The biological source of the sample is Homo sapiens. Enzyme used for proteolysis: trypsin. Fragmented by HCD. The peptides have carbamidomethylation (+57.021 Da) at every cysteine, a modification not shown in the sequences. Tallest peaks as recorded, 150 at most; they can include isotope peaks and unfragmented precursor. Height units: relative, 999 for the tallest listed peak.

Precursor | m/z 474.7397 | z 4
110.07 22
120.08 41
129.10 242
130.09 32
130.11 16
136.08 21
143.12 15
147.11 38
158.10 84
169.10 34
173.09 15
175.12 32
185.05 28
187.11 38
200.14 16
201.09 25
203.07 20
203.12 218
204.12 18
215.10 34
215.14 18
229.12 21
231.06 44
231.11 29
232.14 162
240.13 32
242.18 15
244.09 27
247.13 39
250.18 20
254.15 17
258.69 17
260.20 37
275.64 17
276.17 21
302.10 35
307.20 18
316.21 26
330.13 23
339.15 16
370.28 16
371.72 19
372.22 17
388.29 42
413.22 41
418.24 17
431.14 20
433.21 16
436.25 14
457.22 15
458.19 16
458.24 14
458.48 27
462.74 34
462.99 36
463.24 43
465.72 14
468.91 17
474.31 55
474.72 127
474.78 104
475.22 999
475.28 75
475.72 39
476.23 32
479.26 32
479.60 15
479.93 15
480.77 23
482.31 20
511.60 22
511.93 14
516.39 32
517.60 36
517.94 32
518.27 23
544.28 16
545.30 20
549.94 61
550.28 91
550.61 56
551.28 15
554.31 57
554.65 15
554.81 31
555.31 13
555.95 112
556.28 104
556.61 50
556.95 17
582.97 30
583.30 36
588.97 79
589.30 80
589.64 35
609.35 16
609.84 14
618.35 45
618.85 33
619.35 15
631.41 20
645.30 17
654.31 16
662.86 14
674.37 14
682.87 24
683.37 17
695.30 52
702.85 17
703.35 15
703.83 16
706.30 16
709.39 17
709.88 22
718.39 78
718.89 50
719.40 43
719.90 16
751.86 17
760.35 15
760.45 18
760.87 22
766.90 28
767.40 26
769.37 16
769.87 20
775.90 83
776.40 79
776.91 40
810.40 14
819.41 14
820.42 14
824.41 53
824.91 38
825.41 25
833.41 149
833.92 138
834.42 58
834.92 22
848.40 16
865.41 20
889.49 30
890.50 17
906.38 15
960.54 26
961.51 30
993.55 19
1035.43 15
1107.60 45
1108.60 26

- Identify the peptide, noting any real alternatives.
  MVN[+0.9840]DAEKFAEEDKKLK
How sure: 0.98

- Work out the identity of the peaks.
  Imm-F: 120.08
y1-H2O: 129.10
y1-NH3: 130.09
y1-H2O iso1: 130.11
y1: 147.11
internal AE-CO: 173.09
internal VN[+0.9840]-CO: 187.11
internal AE: 201.09
internal N[+0.9840]D-CO: 203.07
a2: 203.12
a2 iso1: 204.12
internal VN[+0.9840]: 215.10
internal N[+0.9840]D: 231.06
b2: 231.11
y2-H2O: 242.18
y4-NH3++: 250.18
y4++: 258.69
y2: 260.20
internal N[+0.9840]DA: 302.10
y5-H2O++: 307.20
y5++: 316.21
y3-H2O: 370.28
y6-H2O++: 371.72
internal DKK: 372.22
y3: 388.29
internal N[+0.9840]DAE: 431.14
y7-H2O++: 436.25
y12+++: 479.26
y12+++ iso1: 479.60
y12+++ iso2: 479.93
y8++: 480.77
y4: 516.39
y13+++: 517.60
y13+++ iso1: 517.94
y9-H2O++: 545.30
y9++: 554.31
y9++ iso1: 554.81
y9++ iso2: 555.31
y14+++: 555.95
y14+++ iso1: 556.28
y14+++ iso2: 556.61
y14+++ iso3: 556.95
y15+++: 588.97
y15+++ iso1: 589.30
y15+++ iso2: 589.64
y10-H2O++: 609.35
y10-NH3++: 609.84
y10++: 618.35
y10++ iso1: 618.85
y10++ iso2: 619.35
y5: 631.41
y11++: 682.87
y11++ iso1: 683.37
y12-H2O++: 709.39
y12-NH3++: 709.88
y12++: 718.39
y12++ iso1: 718.89
y6: 760.45
y13-H2O++: 766.90
y13-H2O++ iso1: 767.40
y13++: 775.90
y13++ iso1: 776.40
y13++ iso2: 776.91
y14-H2O++: 824.41
y14-H2O++ iso1: 824.91
y14-H2O++ iso2: 825.41
y14++: 833.41
y14++ iso1: 833.92
y14++ iso2: 834.42
y14++ iso3: 834.92
y7: 889.49
y7 iso1: 890.50
y8: 960.54
y9: 1107.60
y9 iso1: 1108.60

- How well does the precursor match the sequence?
  Since the calculated m/z is 474.7409, the error works out to -2.6 ppm.

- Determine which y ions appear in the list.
  y1, y2, y3, y4, y5, y6, y7, y8, y9, y10, y11, y12, y13, y14 and y15.

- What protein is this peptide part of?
  Endoplasmic reticulum chaperone BiP (HSPA5, P11021), residues 541 to 556.